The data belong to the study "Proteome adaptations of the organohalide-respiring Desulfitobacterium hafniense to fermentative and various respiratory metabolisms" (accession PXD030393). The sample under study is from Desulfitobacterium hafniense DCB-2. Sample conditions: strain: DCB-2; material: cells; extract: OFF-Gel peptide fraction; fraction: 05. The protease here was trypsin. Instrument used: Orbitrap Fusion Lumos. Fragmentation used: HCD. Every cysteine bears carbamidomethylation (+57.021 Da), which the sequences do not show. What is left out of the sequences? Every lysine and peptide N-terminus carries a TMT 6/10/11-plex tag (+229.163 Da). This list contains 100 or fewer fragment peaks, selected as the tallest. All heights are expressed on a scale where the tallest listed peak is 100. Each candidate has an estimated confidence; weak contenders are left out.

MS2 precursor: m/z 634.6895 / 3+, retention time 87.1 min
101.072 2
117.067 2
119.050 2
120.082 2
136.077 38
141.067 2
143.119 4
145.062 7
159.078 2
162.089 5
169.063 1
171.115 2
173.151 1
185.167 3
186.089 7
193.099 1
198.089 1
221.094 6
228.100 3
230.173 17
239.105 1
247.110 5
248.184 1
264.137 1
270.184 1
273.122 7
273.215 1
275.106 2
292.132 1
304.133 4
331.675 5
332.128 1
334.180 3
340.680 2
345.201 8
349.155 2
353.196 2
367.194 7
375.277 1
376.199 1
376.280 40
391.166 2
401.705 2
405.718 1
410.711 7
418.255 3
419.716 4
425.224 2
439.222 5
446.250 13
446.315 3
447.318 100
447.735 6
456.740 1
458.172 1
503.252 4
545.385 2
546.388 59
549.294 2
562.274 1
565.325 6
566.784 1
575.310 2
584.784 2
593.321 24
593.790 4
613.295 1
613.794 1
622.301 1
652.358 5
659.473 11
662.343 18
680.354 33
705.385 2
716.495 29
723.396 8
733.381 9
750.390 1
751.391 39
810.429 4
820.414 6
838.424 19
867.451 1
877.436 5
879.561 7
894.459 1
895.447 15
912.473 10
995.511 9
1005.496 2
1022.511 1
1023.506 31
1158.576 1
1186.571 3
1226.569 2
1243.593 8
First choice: DTFSASGQYGLVAK, probability 99%
Calculated monoisotopic mass: 1901.0300 Da; Precursor error: +8.7 ppm; Explained intensity: 84%; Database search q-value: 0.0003; From protein: Major membrane immunogen, membrane-anchored lipoprotein (Dhaf_1503, B8FP30); Measured neutral mass: 1901.047 Da; Order taken from the database: none
Peaks accounted for: 376.280: y1 | 447.318: y2 | 546.388: y3 | 659.473: y4 | 716.495: y5 | 879.561: y6 | 345.201: b1 | 446.250: b2 | 593.321: b3 | 680.354: b4 | 751.391: b5 | 838.424: b6 | 895.447: b7 | 1023.506: b8 | 1186.571: b9 | 1243.593: b10 | 575.310: b3-H2O | 662.343: b4-H2O | 733.381: b5-H2O | 820.414: b6-H2O | 877.436: b7-H2O | 1005.496: b8-H2O | 1226.569: b10-NH3 | 418.255: a2 | 565.325: a3 | 652.358: a4 | 723.396: a5 | 810.429: a6 | 867.451: a7 | 995.511: a8 | 1158.576: a9 | 117.067: internal SG-CO | 141.067: internal SA-H2O | 143.119: internal GL-CO | 145.062: internal SG | 159.078: internal SA | 171.115: internal GL | 186.089: internal GQ | 193.099: internal YG-CO | 221.094: internal YG | 264.137: internal QY-CO | 270.184: internal GLV | 273.122: internal SGQ | 292.132: internal QY | 334.180: internal YGL | 349.155: internal GQY | 101.072: Q immonium | 120.082: F immonium | 136.077: Y immonium | 230.173: intact tag